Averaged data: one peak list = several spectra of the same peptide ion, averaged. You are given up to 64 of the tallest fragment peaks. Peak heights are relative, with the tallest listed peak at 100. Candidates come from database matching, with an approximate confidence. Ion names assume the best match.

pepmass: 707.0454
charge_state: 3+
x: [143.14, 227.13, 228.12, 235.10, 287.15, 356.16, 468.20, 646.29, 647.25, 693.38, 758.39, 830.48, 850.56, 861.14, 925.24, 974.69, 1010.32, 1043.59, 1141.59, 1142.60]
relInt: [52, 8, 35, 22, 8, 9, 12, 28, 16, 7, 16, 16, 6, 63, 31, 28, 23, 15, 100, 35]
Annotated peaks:
- a2, 143.14
- b12++, 646.29
- y6, 758.39
- y15++, 861.14
- y16++, 925.24
- y17++, 974.69
- y18++, 1010.32
- y9, 1043.59
Sequence: VAVQLN(+0.98)DTHPTLAIPELMR
Match confidence: tentative, 55%
Lower-ranked matches: VAVQ(+0.98)LNDTHPTLAIPELMR (speculative, 35%)
Positional isomers that this scan does not fully resolve.

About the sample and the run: The material is from Zea mays. Tandem mass spectra were obtained by HCD. Fragment m/z values are accurate only to about 0.5.